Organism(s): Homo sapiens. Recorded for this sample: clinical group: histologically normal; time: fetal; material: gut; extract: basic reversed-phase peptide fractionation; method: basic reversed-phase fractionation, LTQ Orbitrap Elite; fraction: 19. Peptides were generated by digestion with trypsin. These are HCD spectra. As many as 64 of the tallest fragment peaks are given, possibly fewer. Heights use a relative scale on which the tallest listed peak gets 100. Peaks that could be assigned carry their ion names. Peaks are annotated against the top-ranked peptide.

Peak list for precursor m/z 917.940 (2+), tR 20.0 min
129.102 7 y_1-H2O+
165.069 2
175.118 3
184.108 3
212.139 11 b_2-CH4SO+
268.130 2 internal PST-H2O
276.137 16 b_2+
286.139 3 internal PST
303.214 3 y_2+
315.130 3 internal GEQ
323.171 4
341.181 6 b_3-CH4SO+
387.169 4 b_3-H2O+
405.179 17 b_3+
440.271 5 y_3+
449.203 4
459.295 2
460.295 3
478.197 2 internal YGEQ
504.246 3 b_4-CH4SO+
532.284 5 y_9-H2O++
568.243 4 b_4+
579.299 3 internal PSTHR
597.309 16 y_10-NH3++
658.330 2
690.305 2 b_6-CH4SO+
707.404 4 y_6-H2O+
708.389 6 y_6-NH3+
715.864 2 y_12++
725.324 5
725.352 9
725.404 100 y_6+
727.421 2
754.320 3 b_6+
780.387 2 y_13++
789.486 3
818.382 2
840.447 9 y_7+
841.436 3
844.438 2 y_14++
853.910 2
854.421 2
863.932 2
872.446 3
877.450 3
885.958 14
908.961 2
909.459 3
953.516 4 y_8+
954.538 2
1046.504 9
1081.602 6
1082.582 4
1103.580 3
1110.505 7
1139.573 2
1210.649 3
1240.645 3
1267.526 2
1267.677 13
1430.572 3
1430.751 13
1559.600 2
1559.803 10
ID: M[Oxidation]KEYGEQIDPSTHRK, probability 0.99
Monoisotopic mass: 1833.8679 Da
Bond coverage: 10 of 14
Protein: Protein canopy homolog 2 (CNPY2, Q9Y2B0)
Residues: 89-103
Species: Homo sapiens
Observed mass: 1833.865 Da
Order not fixed by the main ion series: G5-E6, P10-T12, R14-K15